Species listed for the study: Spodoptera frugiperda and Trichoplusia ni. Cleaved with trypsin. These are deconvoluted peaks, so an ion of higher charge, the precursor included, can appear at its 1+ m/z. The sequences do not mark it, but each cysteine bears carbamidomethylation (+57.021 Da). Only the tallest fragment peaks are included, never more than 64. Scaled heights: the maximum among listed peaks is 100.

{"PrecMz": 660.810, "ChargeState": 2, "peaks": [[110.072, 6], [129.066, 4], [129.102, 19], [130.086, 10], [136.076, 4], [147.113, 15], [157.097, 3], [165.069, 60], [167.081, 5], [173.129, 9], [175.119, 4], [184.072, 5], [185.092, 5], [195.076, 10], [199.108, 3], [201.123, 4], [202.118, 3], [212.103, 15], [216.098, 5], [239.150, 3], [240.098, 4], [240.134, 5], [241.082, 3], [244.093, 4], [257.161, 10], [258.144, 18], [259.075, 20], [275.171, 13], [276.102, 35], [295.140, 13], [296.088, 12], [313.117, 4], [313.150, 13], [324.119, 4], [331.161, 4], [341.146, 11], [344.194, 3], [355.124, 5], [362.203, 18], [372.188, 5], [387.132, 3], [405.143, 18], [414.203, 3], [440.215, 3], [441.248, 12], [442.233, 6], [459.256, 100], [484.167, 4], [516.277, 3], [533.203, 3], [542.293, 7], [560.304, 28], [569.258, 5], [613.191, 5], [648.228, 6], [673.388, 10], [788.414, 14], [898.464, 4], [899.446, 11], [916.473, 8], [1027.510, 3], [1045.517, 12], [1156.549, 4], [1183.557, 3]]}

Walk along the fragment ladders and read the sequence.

The uncharged mass of the precursor at m/z 660.810 (2+) is 1319.605 Da.

The y ions, taken from the C-terminus, build up from water plus a proton (19.018):
y1 147.113: +128.095 = K
y2 275.171: +128.058 = Q
y3 362.203: +87.032 = S
y4 459.256: +97.053 = P
y5 560.304: +101.048 = T
y6 673.388: +113.084 = L/I
y7 788.414: +115.026 = D
y8 916.473: +128.059 = Q
y9 1045.517: +129.044 = E
How far from the last y ion to MH+? 275.10 = a gap, perhaps M(+15.99) + Q

Take a proton (1.007) as the start and read the b series from the N-terminus:
b2 276.102: +275.095 = a gap, perhaps M(+15.99) + Q
b3 405.143: +129.041 = E
b4 533.203: +128.060 = Q
b5 648.228: +115.025 = D

Partial sequence: <275.095>EQDLTPSQK. Read L as L or I.

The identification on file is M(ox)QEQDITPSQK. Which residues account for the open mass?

275.095 = M(ox)Q (calculated 275.094)
Total: 1319.603 Da calculated, 1319.605 Da from the precursor.

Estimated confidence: 0.99
Peak assignments: 147.113 is y1; 275.171 is y2; 362.203 is y3; 459.256 is y4; 560.304 is y5; 673.388 is y6; 788.414 is y7; 916.473 is y8; 1045.517 is y9; 276.102 is b2; 405.143 is b3; 533.203 is b4; 648.228 is b5; 129.102 is y1-18; 130.086 is y1-17; 257.161 is y2-18; 258.144 is y2-17; 344.194 is y3-18; 441.248 is y4-18; 442.233 is y4-17; 542.293 is y5-18; 898.464 is y8-18; 899.446 is y8-17; 1027.510 is y9-18; 1156.549 is y10-17; 212.103 is b2-64; 259.075 is b2-17; 341.146 is b3-64; 387.132 is b3-18; 157.097 is PS-28 internal; 167.081 is PS-18 internal; 185.092 is PS internal; 199.108 is TP internal; 216.098 is SQ internal; 244.093 is QD internal; 295.140 is PSQ-18 internal; 313.150 is PSQ internal